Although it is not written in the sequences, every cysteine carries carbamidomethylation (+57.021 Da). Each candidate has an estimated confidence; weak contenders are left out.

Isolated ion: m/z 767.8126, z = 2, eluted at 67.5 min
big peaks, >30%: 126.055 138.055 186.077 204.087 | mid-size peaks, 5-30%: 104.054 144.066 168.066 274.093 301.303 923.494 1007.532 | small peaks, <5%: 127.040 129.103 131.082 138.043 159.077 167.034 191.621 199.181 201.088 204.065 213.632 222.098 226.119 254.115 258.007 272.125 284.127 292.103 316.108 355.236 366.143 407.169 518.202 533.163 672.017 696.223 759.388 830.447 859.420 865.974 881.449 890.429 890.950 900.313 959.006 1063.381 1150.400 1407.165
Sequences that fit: {"EAALSYGFYGCHC": 0.90}
Modifications: only the fixed ones
Formula: C67H91N17O21S2
Theoretical neutral mass: 1533.6017 Da
Backbone bonds with an ion: 8 of 12
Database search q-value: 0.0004
Protein match: Phospholipase A2, membrane associated (PLA2G2A, P14555)
Protein positions: 36-48
Species: Homo sapiens
Measured neutral mass: 1533.611 Da
Termini: one end was not made by the enzyme
Order not shown by the fragments: E1-A2, G7-F8, G10-C11, H12-C13
Peak assignments:
201.088	b2
254.115	b3-H2O
272.125	b3
316.108	y2
533.163	y4
696.223	y5
900.313	y7
1063.381	y8
1150.400	y9

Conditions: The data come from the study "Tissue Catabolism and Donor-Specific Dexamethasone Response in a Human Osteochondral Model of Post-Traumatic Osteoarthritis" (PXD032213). This one is from Homo sapiens. Conditions of this sample: material: articular cartilage; clinical group: normal (Collins grade 0-1); treatment: no treatment; time: 21 days culture; medium: low-glucose phenol red-free DMEM. Peptides were generated by digestion with trypsin. Instrument used: Q Exactive HF-X. Fragmentation used: HCD.